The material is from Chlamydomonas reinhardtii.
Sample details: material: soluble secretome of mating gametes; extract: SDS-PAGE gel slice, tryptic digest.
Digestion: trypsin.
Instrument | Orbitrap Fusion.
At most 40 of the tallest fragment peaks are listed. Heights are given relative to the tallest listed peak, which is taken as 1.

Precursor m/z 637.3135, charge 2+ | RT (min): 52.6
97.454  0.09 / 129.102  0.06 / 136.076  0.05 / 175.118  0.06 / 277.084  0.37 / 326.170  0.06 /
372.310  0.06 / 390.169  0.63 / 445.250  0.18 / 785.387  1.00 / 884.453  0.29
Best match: M[+15.9949]ELVPQDAAAGR (0.90)
PTMs: oxidation on M1; Elemental formula: C52H88N16O19S; Precursor error: -0.6 ppm; Bond coverage: 5 of 11; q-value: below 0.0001; Source protein: Patatin (CHLRE_03g195500v5, A0A2K3DYL8); Species: Chlamydomonas reinhardtii; Precursor neutral mass: 1272.612 Da; Order taken from the database: M1-E2, P5-D7, A8-G11
Annotated peaks: 175.118 y1 +R, 445.250 y5, 785.387 y8 +PQD, 884.453 y9 +V, 277.084 b2 +M[+15.9949]E, 390.169 b3 +L, 326.170 b3-64